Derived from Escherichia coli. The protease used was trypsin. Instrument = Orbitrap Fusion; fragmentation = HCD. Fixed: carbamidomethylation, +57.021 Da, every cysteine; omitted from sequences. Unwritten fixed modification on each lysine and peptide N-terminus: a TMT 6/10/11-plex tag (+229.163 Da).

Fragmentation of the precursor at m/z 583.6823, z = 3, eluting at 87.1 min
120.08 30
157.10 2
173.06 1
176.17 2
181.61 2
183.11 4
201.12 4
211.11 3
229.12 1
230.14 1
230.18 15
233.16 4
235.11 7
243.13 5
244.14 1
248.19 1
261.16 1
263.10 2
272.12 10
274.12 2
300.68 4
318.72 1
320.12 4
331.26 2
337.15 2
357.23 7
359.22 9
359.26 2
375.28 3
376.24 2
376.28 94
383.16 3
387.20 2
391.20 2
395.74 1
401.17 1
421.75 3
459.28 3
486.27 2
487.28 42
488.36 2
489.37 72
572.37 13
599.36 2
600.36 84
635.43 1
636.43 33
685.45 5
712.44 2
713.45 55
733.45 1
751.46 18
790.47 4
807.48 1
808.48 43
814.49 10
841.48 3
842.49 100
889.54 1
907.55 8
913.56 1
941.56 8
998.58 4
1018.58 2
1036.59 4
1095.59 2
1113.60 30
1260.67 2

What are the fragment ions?
376.28 y1 +K | 489.37 y2 +L | 636.43 y3 +F | 318.72 y3 2+ | 751.46 y4 +D | 808.48 y5 +G | 907.55 y6 +V | 1036.59 y7 +E | 359.22 b1 +E | 487.28 b2 +Q | 600.36 b3 +L | 713.45 b4 +L | 842.49 b5 +E | 941.56 b6 +V | 998.58 b7 +G | 1113.60 b8 +D | 1260.67 b9 +F | 359.26 y1-NH3 | 733.45 y4-H2O | 790.47 y5-H2O | 395.74 y5-H2O 2+ | 889.54 y6-H2O | 1018.58 y7-H2O | 1095.59 b8-H2O | 459.28 a2 | 572.37 a3 | 685.45 a4 | 814.49 a5 | 913.56 a6 | 157.10 VG internal | 173.06 GD internal | 201.12 EV-CO internal | 211.11 EV-H2O internal | 229.12 EV internal | 233.16 FL-CO internal | 235.11 DF-CO internal | 243.13 LE internal | 261.16 FL internal | 263.10 DF internal | 272.12 VGD internal | 320.12 GDF internal | 120.08 imm(F)

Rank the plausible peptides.
EQLLEVGDFLK
Posterior probability: 0.99

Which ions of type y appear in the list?
y1, y2, y3, y4, y5, y6 and y7.